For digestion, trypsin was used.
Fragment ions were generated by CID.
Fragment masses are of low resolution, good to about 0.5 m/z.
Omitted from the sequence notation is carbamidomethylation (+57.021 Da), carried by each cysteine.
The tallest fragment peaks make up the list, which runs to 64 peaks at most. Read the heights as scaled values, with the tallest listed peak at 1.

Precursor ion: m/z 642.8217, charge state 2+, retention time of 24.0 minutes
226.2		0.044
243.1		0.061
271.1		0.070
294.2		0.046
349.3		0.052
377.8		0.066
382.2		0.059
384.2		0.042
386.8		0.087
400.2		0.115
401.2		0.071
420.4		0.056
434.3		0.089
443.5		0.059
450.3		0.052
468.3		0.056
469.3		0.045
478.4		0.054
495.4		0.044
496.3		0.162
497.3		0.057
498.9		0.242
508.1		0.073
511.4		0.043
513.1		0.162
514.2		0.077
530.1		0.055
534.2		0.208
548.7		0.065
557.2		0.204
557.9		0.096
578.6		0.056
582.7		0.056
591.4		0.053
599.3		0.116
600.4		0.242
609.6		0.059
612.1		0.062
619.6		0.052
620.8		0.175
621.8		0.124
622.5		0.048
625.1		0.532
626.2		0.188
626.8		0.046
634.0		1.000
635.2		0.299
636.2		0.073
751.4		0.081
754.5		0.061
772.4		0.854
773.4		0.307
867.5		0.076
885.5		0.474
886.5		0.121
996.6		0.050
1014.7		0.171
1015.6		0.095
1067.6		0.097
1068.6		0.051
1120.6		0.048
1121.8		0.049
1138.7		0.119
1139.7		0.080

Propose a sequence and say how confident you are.
GNVEIHTNAMAK (0.99)

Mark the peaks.
349.3 y(3)+, 420.4 y(4)+, 534.2 y(5)+, 772.4 y(7)+, 386.8 y(7)++, 885.5 y(8)+, 443.5 y(8)++, 1014.7 y(9)+, 557.2 y(10)++, 271.1 b(3)+, 400.2 b(4)+, 513.1 b(5)+, 751.4 b(7)+, 1067.6 b(10)+, 1138.7 b(11)+, 754.5 y(7)-H2O+, 867.5 y(8)-H2O+, 434.3 y(8)-H2O++, 996.6 y(9)-H2O+, 498.9 y(9)-H2O++, 382.2 b(4)-H2O+, 495.4 b(5)-H2O+, 496.3 b(5)-NH3+, 1120.6 b(11)-H2O+, 243.1 a(3)+, 634.0 prec-H2O++, 497.3 b(5)-NH3+ M+1, 773.4 y(7)+ M+1, 886.5 y(8)+ M+1, 1015.6 y(9)+ M+1, 1068.6 b(10)+ M+1, 1139.7 b(11)+ M+1

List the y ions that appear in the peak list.
y3, y4, y5, y7, y8, y9 and y10.